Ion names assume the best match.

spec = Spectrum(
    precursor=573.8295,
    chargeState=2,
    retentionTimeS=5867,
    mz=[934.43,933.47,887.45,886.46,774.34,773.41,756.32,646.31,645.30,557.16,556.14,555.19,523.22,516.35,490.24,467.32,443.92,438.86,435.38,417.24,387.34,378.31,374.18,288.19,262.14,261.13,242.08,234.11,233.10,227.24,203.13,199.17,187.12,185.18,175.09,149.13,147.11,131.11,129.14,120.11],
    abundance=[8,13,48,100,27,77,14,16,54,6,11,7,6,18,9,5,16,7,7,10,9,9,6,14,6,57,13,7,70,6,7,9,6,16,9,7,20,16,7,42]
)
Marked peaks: 175.09 (y1), 233.10 (a2), 261.13 (b2), 288.19 (y2), 374.18 (b3), 378.31 (y6-H2O 2+), 387.34 (y6 2+), 417.24 (y3), 443.92 (y7 2+), 516.35 (y4), 645.30 (y5), 646.31 (y5 isotope), 756.32 (y6-NH3), 773.41 (y6), 774.34 (y6 isotope), 886.46 (y7), 887.45 (y7 isotope)
Candidate: FLLQEVELR, probability 99%
Modified residues: none
Chemical formula: C53H87N13O15
Theoretical neutral mass: 1145.6445 Da
Error: -0.0 ppm
Intensity explained: 70%
Cleavages seen: 7 of 8
Source protein: Zinc finger CCCH-type antiviral protein 1-like (Zc3hav1l, Q8BFR1)
Residues: 49-57
Species: Mus musculus

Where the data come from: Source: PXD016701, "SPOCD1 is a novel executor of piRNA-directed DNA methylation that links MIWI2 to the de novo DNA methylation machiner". The analysed material came from Mus musculus. Sample details: material: foetal testis; time: embryonic day 16.5; genotype: wild type; treatment: benzonase; extract: anti-HA immunoprecipitation. Digestion of the proteins employed trypsin. Fragment spectra were generated by HCD and measured on Orbitrap Fusion Lumos. Low-resolution MS/MS; allow 0.5 m/z on fragment masses.